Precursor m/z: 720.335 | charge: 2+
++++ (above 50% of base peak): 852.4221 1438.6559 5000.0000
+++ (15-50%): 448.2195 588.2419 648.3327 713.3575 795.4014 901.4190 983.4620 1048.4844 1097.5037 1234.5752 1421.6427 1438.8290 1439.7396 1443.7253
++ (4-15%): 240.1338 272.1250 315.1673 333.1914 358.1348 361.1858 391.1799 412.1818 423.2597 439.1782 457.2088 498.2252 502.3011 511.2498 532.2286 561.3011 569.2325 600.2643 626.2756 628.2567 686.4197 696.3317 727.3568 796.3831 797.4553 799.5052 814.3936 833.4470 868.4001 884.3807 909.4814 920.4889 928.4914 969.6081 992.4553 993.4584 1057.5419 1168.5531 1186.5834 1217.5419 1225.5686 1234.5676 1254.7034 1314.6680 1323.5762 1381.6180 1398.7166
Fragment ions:
361.19	y3 +ADR
448.22	y4 +S
561.30	y5 +L
648.33	y6 +S
795.40	y7 +F
852.42	y8 +G
983.46	y9 +M
1097.50	y10 +N
1168.55	y11 +A
1225.57	y12 +G
272.13	b3 +VDG
457.21	b5 +AN
588.24	b6 +M
992.46	b10
1323.58	y13-NH3
358.13	internal DGAN
993.46	b10 isotope
Putative peptide: VDGANMGFSLSADR - very strong, 99%
Mods: none; Chemical formula: C59H94N18O22S; Theoretical neutral mass: 1438.6511 Da; Bonds covered: 10 of 13; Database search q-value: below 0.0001
Likely interfering peptide: GFWFSSHEQWK, 2+, precursor 719.83. Ions: y2 333.19, b3 391.18, y5 727.36, y7 901.42, y8 1048.48, y9 1234.57

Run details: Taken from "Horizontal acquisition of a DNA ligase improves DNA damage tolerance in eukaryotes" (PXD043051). Sample origin: Adineta vaga. Digest: trypsin. The peptides were measured on timsTOF Pro.